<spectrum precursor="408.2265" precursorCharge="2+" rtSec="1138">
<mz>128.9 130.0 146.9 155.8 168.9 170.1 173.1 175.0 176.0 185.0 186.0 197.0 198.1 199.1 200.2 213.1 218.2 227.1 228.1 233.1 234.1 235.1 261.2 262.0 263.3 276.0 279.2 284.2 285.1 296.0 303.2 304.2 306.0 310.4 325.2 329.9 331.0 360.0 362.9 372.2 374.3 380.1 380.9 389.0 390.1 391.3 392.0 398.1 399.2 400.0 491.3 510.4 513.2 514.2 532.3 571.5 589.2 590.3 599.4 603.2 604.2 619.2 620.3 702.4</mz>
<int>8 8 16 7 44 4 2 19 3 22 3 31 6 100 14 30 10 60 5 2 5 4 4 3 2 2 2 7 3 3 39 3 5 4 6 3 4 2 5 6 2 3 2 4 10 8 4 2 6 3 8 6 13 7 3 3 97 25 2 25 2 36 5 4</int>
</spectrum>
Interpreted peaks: 175.0 -> y1 | 303.2 -> y2 | 589.2 -> y5 | 227.1 -> b2 | 284.2 -> b3 | 398.1 -> b4 | 513.2 -> b5 | 380.1 -> b4-H2O | 199.1 -> a2 | 590.3 -> y5 M+1
Peptide call: LLGNDQR
Confidence: 99%
Runners-up: nothing close
Mods: none; Precursor mass error: +10.7 ppm; Cleavages seen: 5 of 6; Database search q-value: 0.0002; Source protein: tRNA U34 carboxymethyltransferase (cmoB, Q8XCH5); Position in protein: 167-173; Species: Escherichia coli; Neutral mass: 814.438 Da; Order not fixed by the main ion series: none

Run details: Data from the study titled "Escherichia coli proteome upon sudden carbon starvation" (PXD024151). Origin (species): Escherichia coli. Digestion enzyme: trypsin. Recorded with CID fragmentation (instrument: LTQ Orbitrap Elite). Fragment masses are of low resolution, good to about 0.5 m/z.